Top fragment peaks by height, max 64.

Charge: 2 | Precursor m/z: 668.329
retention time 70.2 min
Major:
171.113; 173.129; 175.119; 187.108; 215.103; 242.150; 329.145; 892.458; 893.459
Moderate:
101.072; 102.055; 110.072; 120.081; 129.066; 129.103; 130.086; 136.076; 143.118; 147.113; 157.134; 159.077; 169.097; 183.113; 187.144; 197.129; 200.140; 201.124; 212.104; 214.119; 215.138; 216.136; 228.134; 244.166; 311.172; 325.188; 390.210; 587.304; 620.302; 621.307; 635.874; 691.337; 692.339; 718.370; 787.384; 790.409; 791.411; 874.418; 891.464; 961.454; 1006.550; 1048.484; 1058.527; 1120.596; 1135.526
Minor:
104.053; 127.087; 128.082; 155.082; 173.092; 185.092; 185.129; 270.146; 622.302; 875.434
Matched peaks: 102.055: Imm-E; 173.129: a2; 175.119: y1; 183.113: b2-H2O; 201.124: b2; 270.146: b3-H2O; 718.370: y6; 961.454: y9; 1048.484: y10; 1135.526: y11
Potential peptides:
1. SLSSGGESDILDR - 0.90
Formula: C53H90N16O24
Theoretical neutral mass: 1334.6314 Da
Bonds covered: 5 of 12
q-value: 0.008
Stretches of unproven order: S1-L2, G5-E7, S8-D12

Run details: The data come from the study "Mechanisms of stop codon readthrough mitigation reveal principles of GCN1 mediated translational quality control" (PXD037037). Species in the dataset: Caenorhabditis elegans and Homo sapiens. Proteins were subjected to digestion with trypsin. For these measurements the instrument was Q Exactive HF and fragmentation was done by HCD.